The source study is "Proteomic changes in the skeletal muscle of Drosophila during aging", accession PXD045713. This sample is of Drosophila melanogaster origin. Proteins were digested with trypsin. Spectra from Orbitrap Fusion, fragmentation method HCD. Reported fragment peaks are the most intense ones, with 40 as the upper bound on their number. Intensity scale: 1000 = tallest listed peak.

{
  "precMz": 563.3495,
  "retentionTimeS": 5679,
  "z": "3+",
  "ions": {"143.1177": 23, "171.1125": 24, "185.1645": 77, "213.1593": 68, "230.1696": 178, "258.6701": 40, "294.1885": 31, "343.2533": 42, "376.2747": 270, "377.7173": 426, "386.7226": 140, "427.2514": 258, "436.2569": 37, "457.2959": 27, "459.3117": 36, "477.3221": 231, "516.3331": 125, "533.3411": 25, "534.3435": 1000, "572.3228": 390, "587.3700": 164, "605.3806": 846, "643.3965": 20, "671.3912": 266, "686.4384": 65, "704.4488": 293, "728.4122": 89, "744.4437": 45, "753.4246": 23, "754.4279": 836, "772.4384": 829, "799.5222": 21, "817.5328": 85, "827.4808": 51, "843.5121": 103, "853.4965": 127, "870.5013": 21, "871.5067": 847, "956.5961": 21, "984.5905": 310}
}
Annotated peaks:
y1+ +K(tmt) 376.2747
y2+ +T 477.3221
y3+ +G 534.3435
y4+ +A 605.3806
y5+ +V 704.4488
y6+ +L 817.5328
b1+ +(tmt)-I 343.2533
b3+ +GG 457.2959
b4+ +D 572.3228
b5+ +V 671.3912
b6+ +T 772.4384
b7+ +V 871.5067
b8+ +L 984.5905
y2-H2O+ 459.3117
y3-H2O+ 516.3331
y3-H2O++ 258.6701
y4-H2O+ 587.3700
y4-H2O++ 294.1885
y5-H2O+ 686.4384
y6-H2O+ 799.5222
b6-H2O+ 754.4279
b7-H2O+ 853.4965
a5+ 643.3965
a6+ 744.4437
a7+ 843.5121
a8+ 956.5961
int VA-CO 143.1177
int VA 171.1125
int VL-CO 185.1645
int VL 213.1593
tag ion 230.1696
Candidate: (tmt)-IGGDVTVLVAGTK(tmt), probability 0.99
Chemical formula: C70[13C]8H136N16[15N]2O22
Calculated monoisotopic mass: 1687.0286 Da
Precursor mass error: -1.1 ppm
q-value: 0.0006
From protein: LD07532p (wal, Q7KLW5)
Position in protein: 56-68
Taxon: Drosophila melanogaster
Precursor neutral mass: 1687.027 Da
Order not fixed by the main ion series: none